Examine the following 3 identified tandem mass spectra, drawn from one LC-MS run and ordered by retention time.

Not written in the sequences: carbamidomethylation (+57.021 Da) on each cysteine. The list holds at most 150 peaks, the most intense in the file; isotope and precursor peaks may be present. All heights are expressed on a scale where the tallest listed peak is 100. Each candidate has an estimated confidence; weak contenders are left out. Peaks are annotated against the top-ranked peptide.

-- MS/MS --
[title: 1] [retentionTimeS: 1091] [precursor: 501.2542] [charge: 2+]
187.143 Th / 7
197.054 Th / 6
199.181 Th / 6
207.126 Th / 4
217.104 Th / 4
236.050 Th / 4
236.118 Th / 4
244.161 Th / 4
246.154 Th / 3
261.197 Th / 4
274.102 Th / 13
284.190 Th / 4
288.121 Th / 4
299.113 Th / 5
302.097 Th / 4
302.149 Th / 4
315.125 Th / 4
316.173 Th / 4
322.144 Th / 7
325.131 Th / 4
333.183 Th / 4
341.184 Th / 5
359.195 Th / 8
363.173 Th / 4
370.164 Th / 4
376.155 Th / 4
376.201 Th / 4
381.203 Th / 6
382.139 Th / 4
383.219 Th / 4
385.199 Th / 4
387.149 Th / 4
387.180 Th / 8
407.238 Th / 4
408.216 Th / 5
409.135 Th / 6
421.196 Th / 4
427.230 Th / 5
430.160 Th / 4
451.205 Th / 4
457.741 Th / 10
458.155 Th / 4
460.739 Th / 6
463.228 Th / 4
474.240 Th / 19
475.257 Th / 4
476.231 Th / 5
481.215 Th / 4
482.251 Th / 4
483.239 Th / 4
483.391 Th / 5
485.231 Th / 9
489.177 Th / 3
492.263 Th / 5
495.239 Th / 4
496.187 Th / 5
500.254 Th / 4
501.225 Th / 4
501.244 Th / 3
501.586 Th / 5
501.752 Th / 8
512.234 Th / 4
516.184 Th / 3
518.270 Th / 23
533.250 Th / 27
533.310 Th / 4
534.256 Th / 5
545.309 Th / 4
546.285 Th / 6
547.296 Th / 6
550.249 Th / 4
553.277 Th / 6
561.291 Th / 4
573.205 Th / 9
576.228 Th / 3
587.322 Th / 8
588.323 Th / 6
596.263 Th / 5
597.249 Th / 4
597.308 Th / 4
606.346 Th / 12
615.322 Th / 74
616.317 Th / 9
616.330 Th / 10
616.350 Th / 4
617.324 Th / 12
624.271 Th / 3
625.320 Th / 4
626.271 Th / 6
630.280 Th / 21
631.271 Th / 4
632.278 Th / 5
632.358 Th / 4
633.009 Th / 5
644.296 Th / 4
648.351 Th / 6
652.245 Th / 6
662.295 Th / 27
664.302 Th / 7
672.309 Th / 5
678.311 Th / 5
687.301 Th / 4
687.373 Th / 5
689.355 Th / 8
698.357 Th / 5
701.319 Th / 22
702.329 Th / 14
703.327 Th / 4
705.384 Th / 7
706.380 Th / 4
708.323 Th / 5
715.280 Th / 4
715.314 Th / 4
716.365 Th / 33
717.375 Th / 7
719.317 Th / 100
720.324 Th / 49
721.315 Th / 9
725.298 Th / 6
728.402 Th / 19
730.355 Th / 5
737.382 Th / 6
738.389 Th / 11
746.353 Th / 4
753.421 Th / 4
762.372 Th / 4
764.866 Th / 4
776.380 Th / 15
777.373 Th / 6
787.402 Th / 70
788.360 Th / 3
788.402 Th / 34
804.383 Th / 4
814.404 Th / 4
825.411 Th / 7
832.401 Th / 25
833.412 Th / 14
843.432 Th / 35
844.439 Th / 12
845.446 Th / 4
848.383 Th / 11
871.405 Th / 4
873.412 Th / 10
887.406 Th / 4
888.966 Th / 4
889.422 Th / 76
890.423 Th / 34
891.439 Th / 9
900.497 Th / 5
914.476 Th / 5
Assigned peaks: 274.102 is b3, 302.149 is b6-H2O++, 387.180 is b4, 457.741 is y8++, 518.270 is y4, 597.308 is y5-H2O, 615.322 is y5, 616.330 is y5 13C, 708.323 is b7, 728.402 is y6, 825.411 is y7-H2O, 843.432 is y7, 844.439 is y7 13C, 845.446 is y7 13C2, 914.476 is y8
Candidate sequences:
1. SADLPHSFK, very high, 99%
Theoretical neutral mass: 1000.4978 Da | Matched intensity: 16% | Backbone bonds with an ion: 6 of 8 | Order not shown by the fragments: H6-S7, F8-K9

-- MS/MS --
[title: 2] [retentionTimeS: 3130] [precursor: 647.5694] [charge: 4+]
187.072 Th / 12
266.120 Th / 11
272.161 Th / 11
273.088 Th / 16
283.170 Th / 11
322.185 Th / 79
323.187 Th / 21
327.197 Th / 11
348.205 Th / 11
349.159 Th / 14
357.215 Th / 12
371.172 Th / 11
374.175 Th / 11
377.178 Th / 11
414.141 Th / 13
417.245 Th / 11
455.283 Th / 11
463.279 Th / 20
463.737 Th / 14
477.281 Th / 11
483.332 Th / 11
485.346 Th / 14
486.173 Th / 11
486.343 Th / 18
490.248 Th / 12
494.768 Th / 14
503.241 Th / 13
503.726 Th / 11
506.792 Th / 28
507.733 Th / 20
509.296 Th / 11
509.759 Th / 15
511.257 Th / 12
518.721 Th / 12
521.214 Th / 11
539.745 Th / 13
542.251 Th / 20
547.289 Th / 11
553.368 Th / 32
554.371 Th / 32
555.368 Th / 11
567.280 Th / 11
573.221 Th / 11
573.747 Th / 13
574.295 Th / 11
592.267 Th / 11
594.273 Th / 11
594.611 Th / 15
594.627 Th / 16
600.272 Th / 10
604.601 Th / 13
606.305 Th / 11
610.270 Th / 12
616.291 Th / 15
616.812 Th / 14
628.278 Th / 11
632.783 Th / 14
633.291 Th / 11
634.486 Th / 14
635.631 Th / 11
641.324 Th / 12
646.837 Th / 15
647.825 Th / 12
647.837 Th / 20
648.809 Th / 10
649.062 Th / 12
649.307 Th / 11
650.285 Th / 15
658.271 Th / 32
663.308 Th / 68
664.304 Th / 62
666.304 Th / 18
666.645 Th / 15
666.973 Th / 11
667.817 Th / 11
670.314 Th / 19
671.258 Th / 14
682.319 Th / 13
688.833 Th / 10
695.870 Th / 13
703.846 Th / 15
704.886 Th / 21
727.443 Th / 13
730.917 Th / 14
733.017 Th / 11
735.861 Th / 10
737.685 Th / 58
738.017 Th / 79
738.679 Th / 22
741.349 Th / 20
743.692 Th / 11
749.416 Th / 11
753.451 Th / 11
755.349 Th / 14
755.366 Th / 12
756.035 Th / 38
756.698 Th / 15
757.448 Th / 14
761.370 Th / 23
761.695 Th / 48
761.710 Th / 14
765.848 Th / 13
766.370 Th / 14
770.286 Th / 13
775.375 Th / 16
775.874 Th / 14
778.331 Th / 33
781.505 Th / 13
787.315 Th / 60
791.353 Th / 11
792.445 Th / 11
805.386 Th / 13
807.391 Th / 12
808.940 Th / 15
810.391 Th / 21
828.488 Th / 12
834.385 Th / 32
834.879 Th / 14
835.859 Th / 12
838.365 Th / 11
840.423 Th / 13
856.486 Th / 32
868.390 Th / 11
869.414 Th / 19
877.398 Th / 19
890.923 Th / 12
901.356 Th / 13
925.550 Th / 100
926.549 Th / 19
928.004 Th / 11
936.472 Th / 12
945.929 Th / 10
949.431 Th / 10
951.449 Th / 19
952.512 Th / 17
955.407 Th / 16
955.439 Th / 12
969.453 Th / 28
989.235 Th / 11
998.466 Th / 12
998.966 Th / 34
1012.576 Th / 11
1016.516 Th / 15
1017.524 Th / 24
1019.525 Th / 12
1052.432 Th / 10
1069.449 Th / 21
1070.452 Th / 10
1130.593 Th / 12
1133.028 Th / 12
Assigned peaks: 485.346 is y4, 658.271 is b5, 727.443 is y6, 770.286 is b6-NH3, 787.315 is b6, 856.486 is y7, 955.407 is b8, 1016.516 is y8, 1052.432 is b9-NH3, 1069.449 is b9, 1070.452 is b9 13C
Candidate sequences:
1. NVFHCEPANILYICENQPLKK, high, 90%
Theoretical neutral mass: 2586.2723 Da | Matched intensity: 9% | Backbone bonds with an ion: 8 of 20 | Order not shown by the fragments: N1-C5, P7-A8, I10-I13, N16-Q17, P18-K21

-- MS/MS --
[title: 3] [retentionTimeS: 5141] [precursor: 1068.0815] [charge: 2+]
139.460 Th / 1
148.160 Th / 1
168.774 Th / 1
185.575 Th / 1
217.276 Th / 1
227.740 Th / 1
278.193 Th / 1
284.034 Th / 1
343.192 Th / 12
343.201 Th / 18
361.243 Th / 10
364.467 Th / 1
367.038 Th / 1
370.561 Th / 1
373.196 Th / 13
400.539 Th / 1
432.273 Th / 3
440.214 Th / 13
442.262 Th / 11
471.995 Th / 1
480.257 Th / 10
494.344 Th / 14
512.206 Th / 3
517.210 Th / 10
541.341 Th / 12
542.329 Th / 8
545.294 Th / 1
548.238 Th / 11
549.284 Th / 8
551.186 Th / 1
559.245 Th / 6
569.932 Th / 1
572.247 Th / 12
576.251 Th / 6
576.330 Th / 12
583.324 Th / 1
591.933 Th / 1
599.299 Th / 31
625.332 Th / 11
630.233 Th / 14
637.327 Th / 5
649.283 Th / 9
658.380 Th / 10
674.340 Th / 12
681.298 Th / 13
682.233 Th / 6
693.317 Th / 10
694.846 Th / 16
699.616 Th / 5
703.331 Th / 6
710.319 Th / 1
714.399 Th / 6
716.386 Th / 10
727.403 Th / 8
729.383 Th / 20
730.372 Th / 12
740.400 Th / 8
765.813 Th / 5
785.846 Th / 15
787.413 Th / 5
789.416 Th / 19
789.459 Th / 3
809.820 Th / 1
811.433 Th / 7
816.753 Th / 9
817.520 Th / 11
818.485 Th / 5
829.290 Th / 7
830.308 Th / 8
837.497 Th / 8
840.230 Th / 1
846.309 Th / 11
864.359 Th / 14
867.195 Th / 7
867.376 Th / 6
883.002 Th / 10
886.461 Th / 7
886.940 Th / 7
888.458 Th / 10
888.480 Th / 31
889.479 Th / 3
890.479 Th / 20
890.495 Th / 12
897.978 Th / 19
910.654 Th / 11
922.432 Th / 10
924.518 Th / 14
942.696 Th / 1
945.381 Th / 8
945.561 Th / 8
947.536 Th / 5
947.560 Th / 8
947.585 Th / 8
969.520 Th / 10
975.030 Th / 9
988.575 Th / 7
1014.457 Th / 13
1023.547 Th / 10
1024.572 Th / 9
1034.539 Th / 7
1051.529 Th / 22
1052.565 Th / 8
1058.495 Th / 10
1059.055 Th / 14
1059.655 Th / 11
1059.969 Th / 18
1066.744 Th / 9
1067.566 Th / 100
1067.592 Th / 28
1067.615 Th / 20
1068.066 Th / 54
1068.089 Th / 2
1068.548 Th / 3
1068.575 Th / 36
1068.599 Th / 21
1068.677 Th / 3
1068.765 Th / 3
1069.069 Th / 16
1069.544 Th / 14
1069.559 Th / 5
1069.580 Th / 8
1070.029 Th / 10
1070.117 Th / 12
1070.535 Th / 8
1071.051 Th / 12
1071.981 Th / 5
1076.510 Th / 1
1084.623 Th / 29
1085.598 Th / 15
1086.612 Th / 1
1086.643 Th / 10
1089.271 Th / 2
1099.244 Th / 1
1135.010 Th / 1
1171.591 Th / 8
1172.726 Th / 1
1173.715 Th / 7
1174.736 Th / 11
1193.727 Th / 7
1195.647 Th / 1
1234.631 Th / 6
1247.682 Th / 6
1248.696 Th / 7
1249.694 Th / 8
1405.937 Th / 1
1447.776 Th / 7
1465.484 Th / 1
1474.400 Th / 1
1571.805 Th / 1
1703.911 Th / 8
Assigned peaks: 343.201 is b3, 442.262 is b4, 480.257 is y3, 541.341 is b5, 789.416 is y13-NH3++, 888.480 is b8, 889.479 is b8 13C, 890.495 is y7, 1023.547 is a9, 1034.539 is b9-NH3, 1051.529 is b9, 1084.623 is y9, 1247.682 is y10, 1447.776 is y12
Candidate sequences:
1. TLQVVFEAYPPPTVLWFK, high, 90%
Theoretical neutral mass: 2134.1503 Da | Matched intensity: 14% | Backbone bonds with an ion: 8 of 17 | Order not shown by the fragments: T1-Q3, E7-A8, P12-L15, W16-K18

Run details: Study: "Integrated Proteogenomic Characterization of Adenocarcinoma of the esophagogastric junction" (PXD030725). Source species: Homo sapiens. Proteomic and phosphoproteomic profiling of esophagogastric junction adenocarcinoma tumors and paired normal adjacent tissues from patients. The design supports tumor versus normal adjacent tissue comparisons and comparison of proteomic subtypes among tumors. The sample: material: esophagogastric junction tissue. The protease used was trypsin. Instrument used: autoflex.